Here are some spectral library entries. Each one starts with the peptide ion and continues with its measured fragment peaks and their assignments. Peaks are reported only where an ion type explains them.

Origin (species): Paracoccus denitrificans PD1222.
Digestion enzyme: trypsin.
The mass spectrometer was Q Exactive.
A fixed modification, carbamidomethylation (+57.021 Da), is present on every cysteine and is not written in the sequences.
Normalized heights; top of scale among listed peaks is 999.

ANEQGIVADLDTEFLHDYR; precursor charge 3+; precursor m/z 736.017
158.093 [75] <a2>
169.061 [345] <b2-NH3>
171.113 [252] <int GI>
175.120 [191] <y1>
186.088 [628] <b2>
187.071 [271] <int AD>
201.123 [71] <int DL-CO>
229.119 [89] <int DL>
240.098 [180] <int EQ-H2O>
244.093 [126] <int NE>
258.108 [123] <int EQ>
270.181 [141] <int GIV>
286.140 [274] <int VAD>
297.120 [197] <b3-H2O>
298.102 [227] <b3-NH3>
299.172 [137] <int QGI>
300.155 [311] <int ADL>
315.130 [406] <b3>
338.183 [999] <y2>
415.186 [78] <int ADLD>
453.210 [214] <y3>
483.183 [104] <b5-NH3>
540.759 [79] <y8^2>
590.269 [342] <y4>
598.268 [78] <y9^2>
654.812 [93] <y10^2>
686.320 [75] <y5-NH3>
703.353 [242] <y5>
712.327 [130] <y11^2>
747.850 [200] <y12^2>
797.379 [202] <y13^2>
850.420 [305] <y6>
882.432 [107] <y15^2>
979.468 [169] <y7>
1080.515 [288] <y8>
1195.539 [346] <y9>
1308.625 [163] <y10>
1423.652 [223] <y11>
1494.688 [258] <y12>
1593.760 [124] <y13>
ID confidence: confident

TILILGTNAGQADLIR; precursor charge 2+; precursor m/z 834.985
175.120 [236] <y1>
187.144 [436] <a2>
197.130 [43] <b2-H2O>
199.181 [196] <int IL-CO>
215.139 [946] <b2>
227.176 [310] <int IL>
288.204 [43] <y2>
310.212 [135] <b3-H2O>
328.223 [959] <b3>
401.287 [146] <y3>
413.312 [63] <a4>
423.297 [129] <b4-H2O>
441.308 [340] <b4>
536.381 [44] <b5-H2O>
772.431 [228] <y7>
957.518 [163] <y9>
1058.563 [242] <y10>
1097.566 [62] <y11-H2O>
1115.583 [999] <y11>
1210.643 [57] <y12-H2O>
1211.646 [57] <y12-NH3>
1228.670 [664] <y12>
1341.749 [175] <y13>
ID confidence: confident

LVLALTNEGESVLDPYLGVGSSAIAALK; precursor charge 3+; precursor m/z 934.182
213.087 [28] <int DP>
213.160 [220] <b2>
233.129 [400] <int PY-CO>
244.130 [29] <int VGS>
260.196 [70] <y2>
261.124 [361] <int PY>
298.214 [36] <int LAL>
326.243 [118] <b3>
331.234 [86] <y3>
374.207 [127] <int PYL>
376.151 [99] <int DPY>
397.282 [205] <b4>
402.271 [138] <y4>
415.218 [28] <int SVLD>
431.230 [116] <int PYLG>
498.333 [29] <y5-NH3>
510.366 [125] <b5>
586.396 [58] <y6>
611.414 [83] <b6>
673.425 [85] <y7>
673.888 [106] <y14^2>
760.458 [154] <y8>
817.478 [653] <y9>
837.468 [24] <y17^2>
854.496 [106] <b8>
916.552 [166] <y10>
973.568 [999] <y11>
1040.558 [98] <b10>
1086.647 [250] <y12>
1109.581 [135] <b11-H2O>
1127.589 [75] <b11>
1208.652 [126] <b12-H2O>
1249.711 [58] <y13>
1346.770 [321] <y14>
1454.760 [119] <b14>
1461.791 [91] <y15>
1574.880 [24] <y16>
ID confidence: confident